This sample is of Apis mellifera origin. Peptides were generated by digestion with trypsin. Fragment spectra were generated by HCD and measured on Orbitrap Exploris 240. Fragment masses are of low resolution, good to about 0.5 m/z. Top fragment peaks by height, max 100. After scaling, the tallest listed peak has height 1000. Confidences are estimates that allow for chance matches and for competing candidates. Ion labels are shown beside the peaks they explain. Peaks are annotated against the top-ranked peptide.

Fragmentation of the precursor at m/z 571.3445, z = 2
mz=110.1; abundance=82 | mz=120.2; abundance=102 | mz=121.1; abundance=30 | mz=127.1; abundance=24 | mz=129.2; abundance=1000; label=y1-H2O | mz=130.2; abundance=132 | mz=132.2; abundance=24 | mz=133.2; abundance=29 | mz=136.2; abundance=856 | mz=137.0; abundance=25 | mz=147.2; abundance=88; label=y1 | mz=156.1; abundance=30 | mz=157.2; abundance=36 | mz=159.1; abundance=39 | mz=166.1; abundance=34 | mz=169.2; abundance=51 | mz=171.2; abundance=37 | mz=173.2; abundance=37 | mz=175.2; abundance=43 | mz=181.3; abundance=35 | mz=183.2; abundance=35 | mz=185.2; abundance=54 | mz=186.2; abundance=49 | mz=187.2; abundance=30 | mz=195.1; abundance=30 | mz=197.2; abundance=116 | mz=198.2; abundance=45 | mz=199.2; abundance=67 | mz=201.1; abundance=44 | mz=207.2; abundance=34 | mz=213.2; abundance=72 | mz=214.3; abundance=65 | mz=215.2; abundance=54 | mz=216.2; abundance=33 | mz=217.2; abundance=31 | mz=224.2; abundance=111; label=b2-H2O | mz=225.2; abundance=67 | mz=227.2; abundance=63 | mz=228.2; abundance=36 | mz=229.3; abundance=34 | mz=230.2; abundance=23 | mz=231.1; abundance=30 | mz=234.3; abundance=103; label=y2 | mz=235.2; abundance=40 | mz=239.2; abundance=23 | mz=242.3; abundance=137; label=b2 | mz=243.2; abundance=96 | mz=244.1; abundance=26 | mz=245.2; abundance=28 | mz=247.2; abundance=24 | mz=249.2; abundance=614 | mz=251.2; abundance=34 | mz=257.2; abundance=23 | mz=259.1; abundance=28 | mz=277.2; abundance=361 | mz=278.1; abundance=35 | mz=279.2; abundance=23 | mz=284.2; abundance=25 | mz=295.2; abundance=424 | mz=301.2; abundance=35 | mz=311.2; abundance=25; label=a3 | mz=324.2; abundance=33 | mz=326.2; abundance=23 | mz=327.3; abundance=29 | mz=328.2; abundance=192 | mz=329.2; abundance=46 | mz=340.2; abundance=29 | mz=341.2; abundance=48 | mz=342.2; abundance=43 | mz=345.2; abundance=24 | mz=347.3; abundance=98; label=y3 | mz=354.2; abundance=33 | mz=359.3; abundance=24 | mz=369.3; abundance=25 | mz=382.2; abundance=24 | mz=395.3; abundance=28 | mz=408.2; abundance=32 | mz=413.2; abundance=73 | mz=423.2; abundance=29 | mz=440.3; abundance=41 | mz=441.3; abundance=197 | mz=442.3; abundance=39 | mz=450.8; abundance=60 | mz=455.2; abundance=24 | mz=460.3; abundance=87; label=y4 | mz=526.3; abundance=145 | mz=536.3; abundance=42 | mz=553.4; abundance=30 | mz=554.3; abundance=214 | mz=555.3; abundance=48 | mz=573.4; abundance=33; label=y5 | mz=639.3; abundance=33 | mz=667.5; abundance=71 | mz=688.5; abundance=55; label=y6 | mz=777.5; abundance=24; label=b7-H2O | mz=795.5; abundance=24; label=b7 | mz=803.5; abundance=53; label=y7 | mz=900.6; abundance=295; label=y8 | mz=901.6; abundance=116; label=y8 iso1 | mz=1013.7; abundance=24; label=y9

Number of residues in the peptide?
10 residues long.

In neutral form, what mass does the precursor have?
The neutral mass is 1140.674 Da, from (m/z − 1.00728) × 2.

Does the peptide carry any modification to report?
No modification to report.

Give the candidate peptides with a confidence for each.
KLPDDLLLSK (almost certain)

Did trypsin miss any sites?
The enzyme failed to cut after K1, giving a count of 1.